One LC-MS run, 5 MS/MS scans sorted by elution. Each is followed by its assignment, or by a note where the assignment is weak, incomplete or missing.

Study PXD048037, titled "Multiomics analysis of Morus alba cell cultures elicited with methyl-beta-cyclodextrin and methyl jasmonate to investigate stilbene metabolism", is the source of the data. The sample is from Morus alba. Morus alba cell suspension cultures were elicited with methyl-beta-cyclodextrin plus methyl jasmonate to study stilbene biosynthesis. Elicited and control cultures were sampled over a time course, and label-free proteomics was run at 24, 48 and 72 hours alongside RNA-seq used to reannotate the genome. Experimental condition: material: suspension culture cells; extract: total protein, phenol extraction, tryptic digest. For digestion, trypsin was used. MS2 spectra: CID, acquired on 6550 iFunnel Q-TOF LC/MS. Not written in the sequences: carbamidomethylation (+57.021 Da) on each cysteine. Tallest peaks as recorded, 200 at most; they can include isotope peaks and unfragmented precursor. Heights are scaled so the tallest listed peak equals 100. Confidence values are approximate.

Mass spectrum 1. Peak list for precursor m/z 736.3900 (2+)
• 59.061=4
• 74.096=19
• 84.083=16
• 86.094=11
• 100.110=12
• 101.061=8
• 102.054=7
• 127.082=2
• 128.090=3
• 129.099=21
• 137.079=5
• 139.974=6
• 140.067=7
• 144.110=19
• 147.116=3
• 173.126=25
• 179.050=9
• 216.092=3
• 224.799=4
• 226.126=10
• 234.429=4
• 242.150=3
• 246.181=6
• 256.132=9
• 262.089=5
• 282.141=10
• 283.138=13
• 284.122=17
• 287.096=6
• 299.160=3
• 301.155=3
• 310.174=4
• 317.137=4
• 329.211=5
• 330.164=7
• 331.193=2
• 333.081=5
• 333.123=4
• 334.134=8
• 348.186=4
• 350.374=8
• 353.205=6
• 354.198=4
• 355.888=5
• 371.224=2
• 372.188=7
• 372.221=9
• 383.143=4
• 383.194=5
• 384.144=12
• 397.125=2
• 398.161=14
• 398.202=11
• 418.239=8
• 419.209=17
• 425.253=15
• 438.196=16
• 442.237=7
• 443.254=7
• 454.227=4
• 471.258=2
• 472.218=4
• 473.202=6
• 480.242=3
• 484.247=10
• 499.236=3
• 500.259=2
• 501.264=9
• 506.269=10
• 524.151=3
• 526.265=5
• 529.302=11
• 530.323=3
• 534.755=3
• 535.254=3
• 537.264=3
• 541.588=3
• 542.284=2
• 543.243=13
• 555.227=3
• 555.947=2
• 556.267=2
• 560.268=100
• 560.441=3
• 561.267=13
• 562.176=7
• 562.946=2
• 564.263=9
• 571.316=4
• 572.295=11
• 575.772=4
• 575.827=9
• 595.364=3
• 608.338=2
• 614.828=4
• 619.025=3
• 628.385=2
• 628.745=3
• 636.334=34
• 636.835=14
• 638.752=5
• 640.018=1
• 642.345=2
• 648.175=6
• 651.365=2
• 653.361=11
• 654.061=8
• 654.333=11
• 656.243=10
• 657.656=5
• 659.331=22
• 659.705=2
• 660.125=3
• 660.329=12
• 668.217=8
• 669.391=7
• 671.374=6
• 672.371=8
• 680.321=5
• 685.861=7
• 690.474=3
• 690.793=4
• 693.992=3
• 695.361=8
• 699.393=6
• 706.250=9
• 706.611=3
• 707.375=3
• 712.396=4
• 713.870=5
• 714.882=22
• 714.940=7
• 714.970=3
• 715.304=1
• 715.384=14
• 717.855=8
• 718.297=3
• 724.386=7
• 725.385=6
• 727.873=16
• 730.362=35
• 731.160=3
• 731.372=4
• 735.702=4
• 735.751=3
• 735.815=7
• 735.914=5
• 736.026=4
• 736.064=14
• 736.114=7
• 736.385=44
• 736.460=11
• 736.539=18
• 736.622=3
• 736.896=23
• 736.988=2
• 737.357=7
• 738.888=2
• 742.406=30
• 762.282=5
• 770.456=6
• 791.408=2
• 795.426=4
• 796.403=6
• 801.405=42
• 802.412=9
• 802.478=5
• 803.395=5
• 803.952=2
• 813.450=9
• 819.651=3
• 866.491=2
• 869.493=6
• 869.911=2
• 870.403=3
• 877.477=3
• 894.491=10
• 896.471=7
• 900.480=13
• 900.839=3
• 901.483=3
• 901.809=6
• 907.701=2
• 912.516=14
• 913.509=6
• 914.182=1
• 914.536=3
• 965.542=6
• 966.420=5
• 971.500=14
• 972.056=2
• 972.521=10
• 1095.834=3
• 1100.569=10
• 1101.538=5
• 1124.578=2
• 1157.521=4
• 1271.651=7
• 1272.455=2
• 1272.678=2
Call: TVK[+43.0058]EAVAAVPDNSK [good, 90%]
Mods: carbamylation on K3
Intensity explained: 40%
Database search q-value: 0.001
Protein: Pectinesterase (L484_012896, W9S4J9)
Location: 254-267
Interpreted peaks: immonium E at 102.054, a2 at 173.126, internal-AVA at 242.150, y3 at 348.186, internal-K[+43.0058]EA at 372.188, b3 at 372.221, y9-NH3(2+) at 442.237, b4-NH3 at 484.247, b4 at 501.264, y5-NH3 at 543.243, y5 at 560.268, y5 13C at 561.267, b5 at 572.295, y12(2+) at 636.334, y12(2+) 13C at 636.835, b6-H2O at 653.361, b13-H2O(2+) at 654.333, y6 at 659.331, y6 13C at 660.329, b6 at 671.374, y13(2+) at 685.861, b7-H2O at 724.386, b7-H2O 13C at 725.385, p-NH3(2+) at 727.873, y7 at 730.362, y7 13C at 731.372, p(2+) at 736.385, b7 at 742.406, b8-H2O at 795.426, b8-NH3 at 796.403, y8 at 801.405, y8 13C at 802.412, b8 at 813.450, b9-H2O at 894.491, y9 at 900.480, y9 13C at 901.483, b9 at 912.516, y10 at 971.500, y11 at 1100.569, b11 at 1124.578, y12 at 1271.651

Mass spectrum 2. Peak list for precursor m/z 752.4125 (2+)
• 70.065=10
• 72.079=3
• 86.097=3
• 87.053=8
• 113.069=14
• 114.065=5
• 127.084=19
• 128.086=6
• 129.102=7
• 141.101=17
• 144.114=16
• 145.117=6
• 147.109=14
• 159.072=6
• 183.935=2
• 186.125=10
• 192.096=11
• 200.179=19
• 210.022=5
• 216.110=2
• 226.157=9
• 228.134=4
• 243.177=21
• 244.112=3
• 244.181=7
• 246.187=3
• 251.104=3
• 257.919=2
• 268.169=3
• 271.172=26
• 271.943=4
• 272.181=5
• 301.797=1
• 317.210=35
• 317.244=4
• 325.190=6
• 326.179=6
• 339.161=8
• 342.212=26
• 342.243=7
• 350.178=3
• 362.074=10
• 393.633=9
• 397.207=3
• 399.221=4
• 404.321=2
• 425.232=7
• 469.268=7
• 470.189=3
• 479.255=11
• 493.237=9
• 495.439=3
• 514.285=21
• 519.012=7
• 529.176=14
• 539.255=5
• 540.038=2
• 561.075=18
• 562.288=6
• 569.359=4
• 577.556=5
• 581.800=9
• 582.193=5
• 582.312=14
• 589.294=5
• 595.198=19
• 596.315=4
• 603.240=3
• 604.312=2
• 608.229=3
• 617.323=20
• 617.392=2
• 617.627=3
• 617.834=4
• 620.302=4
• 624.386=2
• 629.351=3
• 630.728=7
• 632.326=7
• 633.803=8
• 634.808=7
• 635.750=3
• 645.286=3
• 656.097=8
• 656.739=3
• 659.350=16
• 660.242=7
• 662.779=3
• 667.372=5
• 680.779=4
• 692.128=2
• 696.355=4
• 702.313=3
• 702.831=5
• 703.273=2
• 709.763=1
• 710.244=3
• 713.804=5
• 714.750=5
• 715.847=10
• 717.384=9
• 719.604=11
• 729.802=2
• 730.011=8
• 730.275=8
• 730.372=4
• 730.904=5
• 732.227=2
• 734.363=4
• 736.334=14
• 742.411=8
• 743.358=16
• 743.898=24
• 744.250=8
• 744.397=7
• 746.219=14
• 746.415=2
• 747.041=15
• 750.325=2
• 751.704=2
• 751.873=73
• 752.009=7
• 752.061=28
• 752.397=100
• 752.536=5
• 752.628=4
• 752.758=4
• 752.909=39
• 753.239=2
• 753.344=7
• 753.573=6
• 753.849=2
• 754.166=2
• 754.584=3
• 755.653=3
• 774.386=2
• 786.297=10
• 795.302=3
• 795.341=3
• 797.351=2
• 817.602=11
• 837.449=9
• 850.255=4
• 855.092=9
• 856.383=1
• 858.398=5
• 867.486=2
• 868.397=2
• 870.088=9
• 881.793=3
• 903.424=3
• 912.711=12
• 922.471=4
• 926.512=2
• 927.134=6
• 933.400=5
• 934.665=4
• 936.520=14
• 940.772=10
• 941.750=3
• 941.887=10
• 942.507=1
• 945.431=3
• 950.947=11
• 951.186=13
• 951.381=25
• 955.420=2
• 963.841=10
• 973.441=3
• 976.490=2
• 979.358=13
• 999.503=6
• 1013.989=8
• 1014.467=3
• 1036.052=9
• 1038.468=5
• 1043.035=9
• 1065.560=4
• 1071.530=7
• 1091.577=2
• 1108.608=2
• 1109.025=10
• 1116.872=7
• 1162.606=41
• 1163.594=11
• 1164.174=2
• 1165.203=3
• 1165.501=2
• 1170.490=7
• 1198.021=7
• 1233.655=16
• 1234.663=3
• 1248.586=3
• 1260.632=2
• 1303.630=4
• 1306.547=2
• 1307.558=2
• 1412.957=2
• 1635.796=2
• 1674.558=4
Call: unidentified

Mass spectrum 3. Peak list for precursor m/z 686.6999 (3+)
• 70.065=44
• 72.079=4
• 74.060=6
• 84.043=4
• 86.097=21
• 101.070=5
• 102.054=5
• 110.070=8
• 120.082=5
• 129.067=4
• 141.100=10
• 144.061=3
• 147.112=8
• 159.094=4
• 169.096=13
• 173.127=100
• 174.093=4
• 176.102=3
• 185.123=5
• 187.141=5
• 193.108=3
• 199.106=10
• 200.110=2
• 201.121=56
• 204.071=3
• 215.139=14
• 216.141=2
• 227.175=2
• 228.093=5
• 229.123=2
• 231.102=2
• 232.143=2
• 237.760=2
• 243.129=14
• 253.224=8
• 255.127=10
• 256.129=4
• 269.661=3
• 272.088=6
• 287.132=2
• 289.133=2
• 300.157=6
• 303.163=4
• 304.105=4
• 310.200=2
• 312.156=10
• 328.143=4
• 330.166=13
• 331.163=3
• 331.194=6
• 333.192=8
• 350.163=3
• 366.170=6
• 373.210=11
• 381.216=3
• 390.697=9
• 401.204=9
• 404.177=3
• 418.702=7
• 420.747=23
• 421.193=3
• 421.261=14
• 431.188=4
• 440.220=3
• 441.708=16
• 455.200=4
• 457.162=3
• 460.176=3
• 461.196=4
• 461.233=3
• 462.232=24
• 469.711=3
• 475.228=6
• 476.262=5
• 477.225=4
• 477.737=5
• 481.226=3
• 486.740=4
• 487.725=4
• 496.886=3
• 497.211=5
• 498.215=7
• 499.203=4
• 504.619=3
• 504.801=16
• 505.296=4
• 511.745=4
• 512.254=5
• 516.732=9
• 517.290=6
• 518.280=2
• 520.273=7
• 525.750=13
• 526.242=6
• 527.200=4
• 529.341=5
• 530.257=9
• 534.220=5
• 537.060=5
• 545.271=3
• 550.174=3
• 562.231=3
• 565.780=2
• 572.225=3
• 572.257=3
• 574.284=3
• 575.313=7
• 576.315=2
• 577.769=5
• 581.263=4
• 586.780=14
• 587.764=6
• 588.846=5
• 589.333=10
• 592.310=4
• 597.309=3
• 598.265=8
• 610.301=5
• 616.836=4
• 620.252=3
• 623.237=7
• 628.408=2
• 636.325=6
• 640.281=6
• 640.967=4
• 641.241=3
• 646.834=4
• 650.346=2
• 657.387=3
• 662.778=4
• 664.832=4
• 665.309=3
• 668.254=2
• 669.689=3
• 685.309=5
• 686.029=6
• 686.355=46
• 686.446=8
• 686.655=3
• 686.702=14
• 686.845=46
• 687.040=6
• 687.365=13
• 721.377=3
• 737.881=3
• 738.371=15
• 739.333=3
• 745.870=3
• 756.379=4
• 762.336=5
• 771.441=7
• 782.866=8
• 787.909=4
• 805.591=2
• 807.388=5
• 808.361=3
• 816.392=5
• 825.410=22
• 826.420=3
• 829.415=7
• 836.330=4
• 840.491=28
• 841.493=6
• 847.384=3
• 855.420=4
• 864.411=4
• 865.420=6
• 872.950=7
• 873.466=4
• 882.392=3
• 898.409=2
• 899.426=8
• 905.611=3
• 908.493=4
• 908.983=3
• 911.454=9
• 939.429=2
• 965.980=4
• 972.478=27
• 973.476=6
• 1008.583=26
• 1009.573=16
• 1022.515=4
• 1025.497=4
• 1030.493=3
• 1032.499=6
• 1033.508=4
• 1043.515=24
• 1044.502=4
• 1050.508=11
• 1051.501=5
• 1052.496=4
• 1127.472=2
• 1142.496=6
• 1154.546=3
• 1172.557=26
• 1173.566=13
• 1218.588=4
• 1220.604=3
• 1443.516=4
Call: EIIQTHCPAPAPD[+14.0157]VQVLR [speculative, 25%]; else EIIQTHCPAPAPDVQVLR[+14.0157] [speculative, 10%]
The site of the modification is ambiguous.
Interpreted peaks, taking the likeliest candidate: immonium P at 70.065, immonium V at 72.079, immonium T at 74.060, immonium E-H2O at 84.043, immonium L/I at 86.097, immonium Q at 101.070, a1 at 102.054, immonium H at 110.070, a2 at 215.139, a2 13C at 216.141, b2 at 243.129, y7(2+) at 420.747, b7(2+) at 441.708, b8-H2O(2+) at 481.226, y9(2+) at 504.801, b9(2+) at 525.750, internal-QTHC at 527.200, b10(2+) at 574.284, y11(2+) at 588.846, p(3+) at 686.702, p(3+) 13C at 687.040, y14(2+) at 787.909, y7 at 840.491, y7 13C at 841.493, b7-H2O at 864.411, y16(2+) at 908.493, y9 at 1008.583, b9-H2O at 1032.499, b9-H2O 13C at 1033.508, b9 at 1050.508, b11 at 1218.588

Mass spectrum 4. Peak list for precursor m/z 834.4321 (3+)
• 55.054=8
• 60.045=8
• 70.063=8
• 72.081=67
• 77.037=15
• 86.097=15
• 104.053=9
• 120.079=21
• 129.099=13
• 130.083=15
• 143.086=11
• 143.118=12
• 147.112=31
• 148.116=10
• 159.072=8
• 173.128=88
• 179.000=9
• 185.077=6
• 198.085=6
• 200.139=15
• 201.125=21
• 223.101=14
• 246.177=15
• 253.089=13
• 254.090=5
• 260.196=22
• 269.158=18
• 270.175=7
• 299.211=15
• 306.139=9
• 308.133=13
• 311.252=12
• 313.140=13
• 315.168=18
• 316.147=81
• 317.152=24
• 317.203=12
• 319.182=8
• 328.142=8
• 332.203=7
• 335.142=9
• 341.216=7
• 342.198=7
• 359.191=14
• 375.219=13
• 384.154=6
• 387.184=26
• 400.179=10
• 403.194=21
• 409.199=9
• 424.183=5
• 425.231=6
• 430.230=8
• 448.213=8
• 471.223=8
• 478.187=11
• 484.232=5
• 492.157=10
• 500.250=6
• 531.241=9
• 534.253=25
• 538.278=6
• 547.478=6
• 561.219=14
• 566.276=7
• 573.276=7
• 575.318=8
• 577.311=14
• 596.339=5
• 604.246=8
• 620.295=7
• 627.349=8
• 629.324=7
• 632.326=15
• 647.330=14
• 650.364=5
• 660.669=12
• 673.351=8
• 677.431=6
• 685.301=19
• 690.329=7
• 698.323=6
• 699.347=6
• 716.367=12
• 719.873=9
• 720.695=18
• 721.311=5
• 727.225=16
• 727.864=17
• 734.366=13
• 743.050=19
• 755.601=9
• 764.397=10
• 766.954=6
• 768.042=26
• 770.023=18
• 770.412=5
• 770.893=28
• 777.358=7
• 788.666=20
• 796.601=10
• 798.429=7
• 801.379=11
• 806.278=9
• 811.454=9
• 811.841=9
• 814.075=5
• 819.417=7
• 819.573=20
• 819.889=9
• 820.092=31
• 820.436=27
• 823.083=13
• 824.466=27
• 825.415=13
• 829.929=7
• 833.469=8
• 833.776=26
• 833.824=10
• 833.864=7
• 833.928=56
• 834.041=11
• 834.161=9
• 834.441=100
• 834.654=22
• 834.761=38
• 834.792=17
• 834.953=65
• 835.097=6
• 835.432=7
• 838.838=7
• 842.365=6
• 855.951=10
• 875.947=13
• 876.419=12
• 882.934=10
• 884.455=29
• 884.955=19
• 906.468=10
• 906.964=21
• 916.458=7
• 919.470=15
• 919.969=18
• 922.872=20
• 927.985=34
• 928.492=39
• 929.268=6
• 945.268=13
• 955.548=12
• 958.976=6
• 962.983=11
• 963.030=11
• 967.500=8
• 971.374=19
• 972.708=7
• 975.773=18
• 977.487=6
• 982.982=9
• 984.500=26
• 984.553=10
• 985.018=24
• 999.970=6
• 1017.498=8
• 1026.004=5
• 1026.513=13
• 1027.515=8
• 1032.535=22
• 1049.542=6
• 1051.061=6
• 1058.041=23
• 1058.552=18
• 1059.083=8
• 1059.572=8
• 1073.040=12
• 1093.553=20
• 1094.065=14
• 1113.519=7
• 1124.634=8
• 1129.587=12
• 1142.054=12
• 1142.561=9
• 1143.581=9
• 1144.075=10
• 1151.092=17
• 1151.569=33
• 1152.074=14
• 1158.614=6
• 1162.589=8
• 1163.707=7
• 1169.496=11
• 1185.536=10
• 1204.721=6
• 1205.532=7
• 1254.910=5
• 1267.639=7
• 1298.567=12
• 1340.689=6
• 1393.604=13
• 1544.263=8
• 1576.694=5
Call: SLDAFLSGK[+43.0058]TYISGDALTKDDIK [fair, 80%]
Interpreted peaks: a1 at 60.045, immonium L/I at 86.097, immonium F at 120.079, y1 at 147.112, a2 at 173.128, b2 at 201.125, y2 at 260.196, b3 at 316.147, b3 13C at 317.152, a4 at 359.191, y3 at 375.219, b4 at 387.184, b5 at 534.253, y10(2+) at 538.278, y11-NH3(2+) at 573.276, b6-H2O at 629.324, b6 at 647.330, b7-H2O at 716.367, y13(2+) at 719.873, b7 at 734.366, y15(2+) at 855.951, y16-NH3(2+) at 875.947, b17-H2O(2+) at 882.934, y16(2+) at 884.455, y16(2+) 13C at 884.955, y17-NH3(2+) at 919.470, y17-NH3(2+) 13C at 919.969, y17(2+) at 927.985, y17(2+) 13C at 928.492, y18(2+) at 984.500, y19-NH3(2+) at 1049.542, y19(2+) at 1058.041, y19(2+) 13C at 1058.552, y20(2+) at 1093.553, y21-H2O(2+) at 1142.054, y21-H2O(2+) 13C at 1142.561, y21(2+) at 1151.092, y11 at 1162.589

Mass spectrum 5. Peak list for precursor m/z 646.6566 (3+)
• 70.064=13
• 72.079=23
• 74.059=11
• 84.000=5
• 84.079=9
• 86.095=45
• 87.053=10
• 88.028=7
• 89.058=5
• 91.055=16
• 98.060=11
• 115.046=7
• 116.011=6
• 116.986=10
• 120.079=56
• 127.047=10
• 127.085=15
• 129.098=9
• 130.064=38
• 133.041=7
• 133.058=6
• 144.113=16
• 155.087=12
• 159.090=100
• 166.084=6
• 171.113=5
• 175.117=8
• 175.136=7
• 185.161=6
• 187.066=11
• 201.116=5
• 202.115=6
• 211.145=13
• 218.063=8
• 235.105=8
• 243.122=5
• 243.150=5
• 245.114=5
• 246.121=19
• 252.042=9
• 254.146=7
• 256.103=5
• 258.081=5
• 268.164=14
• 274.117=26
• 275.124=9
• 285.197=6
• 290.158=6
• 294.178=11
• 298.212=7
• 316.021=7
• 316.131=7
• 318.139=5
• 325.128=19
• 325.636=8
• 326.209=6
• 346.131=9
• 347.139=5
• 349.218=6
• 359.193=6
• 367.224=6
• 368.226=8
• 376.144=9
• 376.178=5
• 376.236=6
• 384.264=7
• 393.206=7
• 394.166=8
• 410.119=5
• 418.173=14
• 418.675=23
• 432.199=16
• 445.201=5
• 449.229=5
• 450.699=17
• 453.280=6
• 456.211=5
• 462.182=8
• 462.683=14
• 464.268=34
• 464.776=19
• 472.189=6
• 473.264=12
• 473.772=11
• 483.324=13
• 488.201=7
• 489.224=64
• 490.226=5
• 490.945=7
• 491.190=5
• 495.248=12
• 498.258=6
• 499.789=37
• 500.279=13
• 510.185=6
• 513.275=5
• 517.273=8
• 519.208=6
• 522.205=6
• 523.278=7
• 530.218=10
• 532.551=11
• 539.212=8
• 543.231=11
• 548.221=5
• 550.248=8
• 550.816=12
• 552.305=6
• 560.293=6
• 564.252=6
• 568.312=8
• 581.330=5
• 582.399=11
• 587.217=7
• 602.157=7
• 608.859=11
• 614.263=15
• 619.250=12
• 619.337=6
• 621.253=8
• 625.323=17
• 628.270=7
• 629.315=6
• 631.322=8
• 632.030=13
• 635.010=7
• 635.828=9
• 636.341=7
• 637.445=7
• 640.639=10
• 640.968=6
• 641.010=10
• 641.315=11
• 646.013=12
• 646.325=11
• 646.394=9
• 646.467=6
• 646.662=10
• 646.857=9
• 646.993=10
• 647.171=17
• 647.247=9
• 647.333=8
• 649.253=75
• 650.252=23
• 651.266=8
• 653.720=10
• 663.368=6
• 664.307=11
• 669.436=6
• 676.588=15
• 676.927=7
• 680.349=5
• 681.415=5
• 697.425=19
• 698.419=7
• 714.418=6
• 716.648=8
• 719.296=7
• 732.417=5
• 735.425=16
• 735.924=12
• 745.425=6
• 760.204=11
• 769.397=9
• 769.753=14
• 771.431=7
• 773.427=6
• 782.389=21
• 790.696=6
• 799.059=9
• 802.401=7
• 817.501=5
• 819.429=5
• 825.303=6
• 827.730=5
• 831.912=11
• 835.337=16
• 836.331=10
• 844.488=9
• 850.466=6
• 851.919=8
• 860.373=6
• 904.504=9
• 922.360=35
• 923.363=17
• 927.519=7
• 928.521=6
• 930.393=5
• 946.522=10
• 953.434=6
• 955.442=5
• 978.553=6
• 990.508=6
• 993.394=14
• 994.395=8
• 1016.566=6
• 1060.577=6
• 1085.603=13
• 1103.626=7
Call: K[+43.0058]LVVVDFTASWCGPCR [good, 85%]
Mods: carbamylation on K1
Intensity explained: 42%
Protein: Thioredoxin H-type 1 (L484_021898, W9S3Z3)
Location: 87-102
Interpreted peaks: immonium P at 70.064, immonium V at 72.079, immonium T at 74.059, immonium L/I at 86.095, immonium F at 120.079, immonium C(cam) at 133.041, a1 at 144.113, immonium W at 159.090, y1 at 175.117, y4(2+) at 245.114, internal-SW-CO at 246.121, b2-NH3 at 268.164, internal-SW at 274.117, internal-VVV at 298.212, y5(2+) at 325.128, b6(2+) at 349.218, b3 at 384.264, y6(2+) at 418.173, y3 at 432.199, b8-H2O(2+) at 464.268, y4-NH3 at 472.189, b8(2+) at 473.264, b4 at 483.324, y8-H2O(2+) at 488.201, y4 at 489.224, y4 13C at 490.226, b9-H2O(2+) at 499.789, b9-NH3(2+) at 500.279, y9-NH3(2+) at 539.212, b10(2+) at 552.305, b5 at 582.399, y10(2+) at 621.253, b11-H2O(2+) at 636.341, p-H2O(3+) at 640.639, p-H2O(3+) 13C at 640.968, y5 at 649.253, y5 13C at 650.252, b6 at 697.425, y12-H2O(2+) at 719.296, b14(2+) at 802.401, y6 at 835.337, b7 at 844.488, y7 at 922.360, y7 13C at 923.363, b8-H2O at 927.519, b8-H2O 13C at 928.521, y8 at 993.394, y8 13C at 994.395, b9 at 1016.566, b10-H2O at 1085.603, b10 at 1103.626